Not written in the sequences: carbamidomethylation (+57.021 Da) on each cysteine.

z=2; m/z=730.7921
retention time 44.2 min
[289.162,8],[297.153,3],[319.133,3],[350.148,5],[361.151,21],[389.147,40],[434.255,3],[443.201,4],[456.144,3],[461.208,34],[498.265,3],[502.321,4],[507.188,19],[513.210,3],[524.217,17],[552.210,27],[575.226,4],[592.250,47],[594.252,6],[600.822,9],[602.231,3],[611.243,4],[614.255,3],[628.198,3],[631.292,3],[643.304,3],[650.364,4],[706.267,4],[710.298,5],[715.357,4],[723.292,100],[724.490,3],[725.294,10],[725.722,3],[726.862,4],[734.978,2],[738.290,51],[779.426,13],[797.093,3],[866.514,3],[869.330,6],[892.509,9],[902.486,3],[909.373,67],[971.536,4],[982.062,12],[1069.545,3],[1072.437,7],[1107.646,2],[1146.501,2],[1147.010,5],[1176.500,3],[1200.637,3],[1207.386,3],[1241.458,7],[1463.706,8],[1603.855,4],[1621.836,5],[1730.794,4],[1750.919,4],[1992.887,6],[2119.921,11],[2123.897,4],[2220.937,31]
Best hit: [Gln->pyro-Glu]-QNYYWMMGDNR, firm, 99%
Chemical formula: C64H85N17O19S2; Error: +3.2 ppm; Bond coverage: 6 of 10; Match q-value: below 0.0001; Observed mass: 1459.570 Da; Order not fixed by the main ion series: Q1-Y3, G8-D9, N10-R11
Ions assigned: 289.162 (y(2)); 461.208 (y(4)); 592.250 (y(5)); 723.292 (y(6)); 909.373 (y(7)); 1072.437 (y(8)); 389.147 (b(3)); 552.210 (b(4)); 738.290 (b(5)); 869.330 (b(6)); 443.201 (y(4)-H2O); 575.226 (y(5)-NH3); 706.267 (y(6)-NH3); 361.151 (a(3)); 524.217 (a(4)); 710.298 (a(5)); 350.148 (internal YW)
Probably co-isolated: TQIVKPAQYGNVINYLEIK (3+), giving 502.321 (y(4)); 779.426 (y(6)); 866.514 (b(8)); 1200.637 (b(11))

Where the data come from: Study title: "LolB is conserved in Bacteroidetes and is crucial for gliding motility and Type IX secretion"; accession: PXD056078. Species: Flavobacterium johnsoniae. Digestion was done with trypsin. Mass spectrometer used: timsTOF Pro.